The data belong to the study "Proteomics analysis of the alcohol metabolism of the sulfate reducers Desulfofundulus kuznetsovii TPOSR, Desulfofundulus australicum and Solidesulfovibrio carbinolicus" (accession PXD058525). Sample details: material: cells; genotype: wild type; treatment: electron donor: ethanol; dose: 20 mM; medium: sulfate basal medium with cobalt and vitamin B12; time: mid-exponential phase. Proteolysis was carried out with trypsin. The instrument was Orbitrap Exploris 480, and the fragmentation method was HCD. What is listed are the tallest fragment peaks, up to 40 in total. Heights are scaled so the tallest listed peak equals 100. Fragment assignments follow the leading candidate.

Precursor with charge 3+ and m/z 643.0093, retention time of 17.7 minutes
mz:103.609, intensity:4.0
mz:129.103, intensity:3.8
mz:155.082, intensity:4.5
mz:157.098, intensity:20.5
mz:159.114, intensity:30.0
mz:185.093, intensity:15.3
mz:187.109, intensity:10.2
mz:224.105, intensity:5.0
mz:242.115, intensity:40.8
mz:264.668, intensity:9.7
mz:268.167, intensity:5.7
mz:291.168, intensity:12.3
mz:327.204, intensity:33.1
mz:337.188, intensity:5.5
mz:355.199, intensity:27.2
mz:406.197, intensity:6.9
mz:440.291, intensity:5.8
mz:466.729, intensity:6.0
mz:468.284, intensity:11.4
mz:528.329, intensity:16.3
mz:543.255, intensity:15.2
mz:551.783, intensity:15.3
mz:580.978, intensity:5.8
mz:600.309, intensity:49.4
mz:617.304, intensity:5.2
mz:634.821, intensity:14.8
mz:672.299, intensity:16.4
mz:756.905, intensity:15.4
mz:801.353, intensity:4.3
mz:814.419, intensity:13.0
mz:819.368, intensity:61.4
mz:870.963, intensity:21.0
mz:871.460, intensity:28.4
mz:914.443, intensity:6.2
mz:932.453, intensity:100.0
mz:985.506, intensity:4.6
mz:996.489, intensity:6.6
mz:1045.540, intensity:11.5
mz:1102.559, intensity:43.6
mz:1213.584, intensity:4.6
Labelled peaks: y4 = 528.33; y4++ = 264.67; y12++ = 756.91; y13++ = 814.42; y14++ = 870.96; y14+++ = 580.98; b2 = 187.11; a2 = 159.11; y14++ 13C = 871.46
Ranked matches:
* SVIDYRPLPQDDPKQR [90%]
Calculated mass: 1925.9959 Da
Precursor error: +5.3 ppm
Cleavages seen: 4 of 15
From protein: UDP-glucuronate decarboxylase (C3Y92_03565, A0A4P6HMN3)
Position in protein: 264-279
Measured neutral mass: 1926.006 Da
Likely interfering peptide: SPGIIFEHDSGK [z=2] - b2 = 185.09; b3 = 242.12; y3 = 291.17; b4 = 355.20; y4 = 406.20; b5 = 468.28; y5 = 543.26; y6 = 672.30; y7 = 819.37; y8 = 932.45; b9 = 996.49; y9 = 1045.54; y10 = 1102.56